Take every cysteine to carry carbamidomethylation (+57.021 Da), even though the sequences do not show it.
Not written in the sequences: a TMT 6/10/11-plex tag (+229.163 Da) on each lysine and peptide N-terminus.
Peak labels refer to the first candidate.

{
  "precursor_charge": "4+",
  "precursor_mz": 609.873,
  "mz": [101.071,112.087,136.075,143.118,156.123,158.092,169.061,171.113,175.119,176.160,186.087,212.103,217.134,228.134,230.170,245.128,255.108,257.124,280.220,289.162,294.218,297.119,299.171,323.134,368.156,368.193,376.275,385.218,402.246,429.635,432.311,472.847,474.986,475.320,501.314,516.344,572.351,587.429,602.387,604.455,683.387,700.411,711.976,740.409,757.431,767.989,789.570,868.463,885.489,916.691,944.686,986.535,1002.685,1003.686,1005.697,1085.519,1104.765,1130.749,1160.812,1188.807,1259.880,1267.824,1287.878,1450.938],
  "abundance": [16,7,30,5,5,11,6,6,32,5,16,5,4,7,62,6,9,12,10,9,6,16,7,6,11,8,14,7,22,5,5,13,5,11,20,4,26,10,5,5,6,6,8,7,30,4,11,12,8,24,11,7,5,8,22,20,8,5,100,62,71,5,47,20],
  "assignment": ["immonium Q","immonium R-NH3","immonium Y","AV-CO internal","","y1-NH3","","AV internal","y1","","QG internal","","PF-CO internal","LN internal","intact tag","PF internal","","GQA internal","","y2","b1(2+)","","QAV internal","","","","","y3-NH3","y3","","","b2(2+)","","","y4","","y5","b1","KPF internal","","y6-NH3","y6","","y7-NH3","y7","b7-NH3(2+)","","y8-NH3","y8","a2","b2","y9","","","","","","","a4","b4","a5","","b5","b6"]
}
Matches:
- KKPFVYTQGQAVLNR [confident]
Modifications: only the fixed ones
Source protein: Aminopeptidase B (RNPEP, Q9H4A4)
Organism: Homo sapiens
Measured neutral mass: 2435.463 Da
Residues whose order the peaks leave open: P3-F4

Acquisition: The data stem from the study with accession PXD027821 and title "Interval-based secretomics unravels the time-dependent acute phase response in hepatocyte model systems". The biological source of the sample is Homo sapiens. Recorded for this sample: material: secretome (cell culture supernatant). The peptides result from digestion with trypsin. Run on Q Exactive.